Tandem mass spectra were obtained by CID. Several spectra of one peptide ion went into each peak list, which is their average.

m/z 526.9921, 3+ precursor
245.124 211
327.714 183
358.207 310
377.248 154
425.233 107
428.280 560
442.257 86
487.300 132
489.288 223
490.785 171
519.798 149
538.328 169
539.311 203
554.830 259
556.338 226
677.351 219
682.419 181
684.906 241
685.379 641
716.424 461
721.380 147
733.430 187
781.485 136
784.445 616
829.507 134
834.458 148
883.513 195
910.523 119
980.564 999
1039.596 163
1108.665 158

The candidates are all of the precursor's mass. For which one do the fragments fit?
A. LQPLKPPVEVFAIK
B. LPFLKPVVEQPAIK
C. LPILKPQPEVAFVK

It's B: LPFLKPVVEQPAIK.

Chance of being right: 99%
Peak identities: 428.280 (y4) | 556.338 (y5) | 685.379 (y6) | 784.445 (y7) | 883.513 (y8) | 442.257 (y8^2) | 980.564 (y9) | 490.785 (y9^2) | 1108.665 (y10) | 554.830 (y10^2) | 684.906 (y12^2) | 733.430 (y13^2) | 489.288 (y13^3) | 358.207 (b3) | 539.311 (y5-NH3) | 245.124 (PF internal) | 425.233 (PVVE internal) | 682.419 (PFLKPV internal)